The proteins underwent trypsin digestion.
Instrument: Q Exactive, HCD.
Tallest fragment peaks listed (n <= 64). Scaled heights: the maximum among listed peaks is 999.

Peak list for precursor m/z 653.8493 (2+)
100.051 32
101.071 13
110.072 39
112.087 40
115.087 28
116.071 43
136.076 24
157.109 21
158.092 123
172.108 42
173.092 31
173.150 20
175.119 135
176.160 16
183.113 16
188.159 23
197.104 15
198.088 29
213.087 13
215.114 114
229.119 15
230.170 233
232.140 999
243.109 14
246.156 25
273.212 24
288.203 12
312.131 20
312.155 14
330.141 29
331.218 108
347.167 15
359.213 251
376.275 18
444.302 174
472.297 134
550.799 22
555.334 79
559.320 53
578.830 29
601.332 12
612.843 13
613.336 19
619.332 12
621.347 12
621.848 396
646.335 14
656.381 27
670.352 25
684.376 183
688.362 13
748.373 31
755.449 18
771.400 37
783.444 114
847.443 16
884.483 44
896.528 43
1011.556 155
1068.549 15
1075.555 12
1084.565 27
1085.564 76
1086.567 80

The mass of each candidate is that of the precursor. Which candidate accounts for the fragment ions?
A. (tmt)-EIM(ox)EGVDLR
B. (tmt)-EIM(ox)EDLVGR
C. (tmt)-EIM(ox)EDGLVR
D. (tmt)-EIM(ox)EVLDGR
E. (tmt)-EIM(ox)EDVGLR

Option D: (tmt)-EIM(ox)EVLDGR. Match counts for b and y ions: 8 for A, 9 for B, 7 for C, 11 for D and 8 for E.

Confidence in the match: almost certain
Matched peaks: 232.140 y(2); 621.848 parent-CH4SO 2+; 359.213 b(1); 230.170 tag ion; 684.376 b(4)-CH4SO; 444.302 a(2); 1011.556 b(7)-CH4SO; 175.119 y(1); 472.297 b(2); 158.092 y(1)-NH3; 215.114 y(2)-NH3; 783.444 b(5)-CH4SO; 331.218 a(1); 555.334 b(3)-CH4SO; 559.320 y(5); 884.483 y(8)-CH4SO; 896.528 b(6)-CH4SO; 112.087 immonium R-NH3; 771.400 y(7)-CH4SO; 748.373 b(4); 330.141 y(3)-NH3; 670.352 y(6)-H2O; 157.109 y(1)-H2O; 847.443 b(5); 229.119 int EV; 347.167 y(3); 688.362 y(6); 1075.555 b(7); 619.332 b(3)